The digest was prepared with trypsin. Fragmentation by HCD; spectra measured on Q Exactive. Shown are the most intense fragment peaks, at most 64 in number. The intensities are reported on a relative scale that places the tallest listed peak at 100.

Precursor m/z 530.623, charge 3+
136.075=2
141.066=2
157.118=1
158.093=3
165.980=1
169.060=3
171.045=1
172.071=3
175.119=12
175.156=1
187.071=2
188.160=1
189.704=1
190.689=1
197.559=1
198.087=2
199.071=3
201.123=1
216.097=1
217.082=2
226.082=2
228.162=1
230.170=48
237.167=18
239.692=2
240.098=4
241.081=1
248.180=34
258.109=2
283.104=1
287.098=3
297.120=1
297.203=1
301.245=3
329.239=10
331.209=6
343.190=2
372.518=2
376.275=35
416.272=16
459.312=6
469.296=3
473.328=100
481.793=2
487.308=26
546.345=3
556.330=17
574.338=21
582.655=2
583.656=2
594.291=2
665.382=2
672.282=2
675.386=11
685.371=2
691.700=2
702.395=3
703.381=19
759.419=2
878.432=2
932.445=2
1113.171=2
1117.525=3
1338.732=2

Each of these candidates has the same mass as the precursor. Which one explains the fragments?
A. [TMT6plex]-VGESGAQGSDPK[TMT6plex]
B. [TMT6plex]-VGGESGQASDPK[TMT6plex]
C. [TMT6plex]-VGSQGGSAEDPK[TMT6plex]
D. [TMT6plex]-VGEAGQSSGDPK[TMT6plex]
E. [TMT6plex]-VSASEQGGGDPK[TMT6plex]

[TMT6plex]-VSASEQGGGDPK[TMT6plex], labeled E. Per candidate, the matched b and y ions number 6 for A, 6 for B, 5 for C, 5 for D and 11 for E.

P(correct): 99%
Assigned peaks:
| m/z | ion |
|---|---|
| 376.275 | y1 |
| 473.328 | y2 |
| 237.167 | y2(2+) |
| 702.395 | y5 |
| 759.419 | y6 |
| 329.239 | b1 |
| 416.272 | b2 |
| 487.308 | b3 |
| 574.338 | b4 |
| 703.381 | b5 |
| 1117.525 | b10 |
| 343.190 | y5-17(2+) |
| 469.296 | b3-18 |
| 556.330 | b4-18 |
| 685.371 | b5-18 |
| 301.245 | a1 |
| 459.312 | a3 |
| 546.345 | a4 |
| 675.386 | a5 |
| 172.071 | GGG internal |
| 199.071 | SE-18 internal |
| 217.082 | SE internal |
| 240.098 | EQ-18 internal |
| 258.109 | EQ internal |
| 287.098 | GGGD internal |
| 230.170 | whole tag |